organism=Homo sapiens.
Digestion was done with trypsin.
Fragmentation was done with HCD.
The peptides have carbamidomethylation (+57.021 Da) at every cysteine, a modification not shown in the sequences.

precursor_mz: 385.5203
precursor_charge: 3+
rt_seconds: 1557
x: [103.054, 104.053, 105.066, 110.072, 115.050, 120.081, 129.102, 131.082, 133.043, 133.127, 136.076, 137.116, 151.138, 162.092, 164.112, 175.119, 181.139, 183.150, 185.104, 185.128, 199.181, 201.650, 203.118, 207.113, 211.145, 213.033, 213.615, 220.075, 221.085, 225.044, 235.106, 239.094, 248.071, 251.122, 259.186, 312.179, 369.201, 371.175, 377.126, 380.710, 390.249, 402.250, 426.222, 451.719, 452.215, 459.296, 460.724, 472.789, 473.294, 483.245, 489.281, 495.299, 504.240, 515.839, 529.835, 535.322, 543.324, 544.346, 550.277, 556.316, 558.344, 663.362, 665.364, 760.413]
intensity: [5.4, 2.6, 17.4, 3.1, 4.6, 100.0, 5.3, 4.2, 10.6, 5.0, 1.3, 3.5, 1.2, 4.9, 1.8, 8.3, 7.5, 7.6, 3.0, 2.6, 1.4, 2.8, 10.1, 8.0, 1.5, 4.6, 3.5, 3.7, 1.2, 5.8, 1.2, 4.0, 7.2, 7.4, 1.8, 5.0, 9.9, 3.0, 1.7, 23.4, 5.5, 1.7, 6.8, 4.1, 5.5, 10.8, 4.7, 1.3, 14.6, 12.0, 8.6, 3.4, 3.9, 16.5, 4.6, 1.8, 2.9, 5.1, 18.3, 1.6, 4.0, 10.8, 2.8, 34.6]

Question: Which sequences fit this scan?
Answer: FSCPLCSKR
Estimated confidence: confident

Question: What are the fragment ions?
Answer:
  175.119 y_1
  390.249 y_3
  550.277 y_4
  663.362 y_5
  760.413 y_6
  380.710 y_6++
  460.724 y_7++
  504.240 y_8++
  235.106 b_2
  451.719 y_7-H2O++
  452.215 y_7-NH3++
  377.126 b_3-H2O
  207.113 a_2
  183.150 internal PL-CO
  211.145 internal PL
  220.075 internal SC-CO
  248.071 internal SC
  371.175 internal CPL
  120.081 immonium F
  133.043 immonium C(cam)

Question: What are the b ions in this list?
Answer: b2.

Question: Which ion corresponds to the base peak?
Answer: At m/z 120.081 the ion is immonium F, which denotes the immonium ion of phenylalanine.

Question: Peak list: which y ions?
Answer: y1, y3, y4, y5, y6, y7 and y8.